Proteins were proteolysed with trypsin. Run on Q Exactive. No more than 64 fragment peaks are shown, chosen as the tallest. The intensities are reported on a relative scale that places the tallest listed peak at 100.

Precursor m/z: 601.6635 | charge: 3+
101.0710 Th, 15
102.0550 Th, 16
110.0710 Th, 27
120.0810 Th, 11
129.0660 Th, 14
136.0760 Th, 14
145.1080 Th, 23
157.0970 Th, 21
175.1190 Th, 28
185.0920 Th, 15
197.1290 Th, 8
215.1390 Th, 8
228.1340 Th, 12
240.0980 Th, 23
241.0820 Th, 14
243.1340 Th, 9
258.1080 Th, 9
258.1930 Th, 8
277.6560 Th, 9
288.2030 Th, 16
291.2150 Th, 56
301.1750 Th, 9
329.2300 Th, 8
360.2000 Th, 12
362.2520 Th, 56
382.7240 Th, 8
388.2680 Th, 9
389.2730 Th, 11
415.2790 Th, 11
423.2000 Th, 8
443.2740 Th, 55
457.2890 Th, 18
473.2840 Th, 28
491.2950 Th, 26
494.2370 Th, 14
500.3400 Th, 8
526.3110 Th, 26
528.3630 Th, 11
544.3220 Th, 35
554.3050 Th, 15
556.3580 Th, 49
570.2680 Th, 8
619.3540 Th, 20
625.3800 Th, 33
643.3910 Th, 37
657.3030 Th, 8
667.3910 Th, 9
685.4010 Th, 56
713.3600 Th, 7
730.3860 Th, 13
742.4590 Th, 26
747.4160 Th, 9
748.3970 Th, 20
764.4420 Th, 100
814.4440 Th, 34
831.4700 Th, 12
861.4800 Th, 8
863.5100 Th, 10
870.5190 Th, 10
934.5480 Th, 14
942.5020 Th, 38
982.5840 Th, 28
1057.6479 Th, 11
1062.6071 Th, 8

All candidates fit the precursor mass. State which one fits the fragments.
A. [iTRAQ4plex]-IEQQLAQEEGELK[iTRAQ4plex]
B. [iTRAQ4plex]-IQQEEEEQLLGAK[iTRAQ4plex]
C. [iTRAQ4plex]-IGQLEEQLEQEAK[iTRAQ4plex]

Answer: C
The b and y ions that match come to 3 for A, 3 for B and 12 for C.

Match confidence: high, 99%
Peak assignments: imm(Q) at 101.0710, imm(E) at 102.0550, tag ion at 145.1080, b1 at 258.1930, y1 at 291.2150, y4-H2O 2+ at 301.1750, y2 at 362.2520, a3 at 415.2790, b3 at 443.2740, y3-H2O at 473.2840, y3 at 491.2950, a4 at 528.3630, b4 at 556.3580, y4 at 619.3540, b5-H2O at 667.3910, b5 at 685.4010, y5-H2O at 730.3860, y5 at 748.3970, b6 at 814.4440, y6 at 861.4800, b7 at 942.5020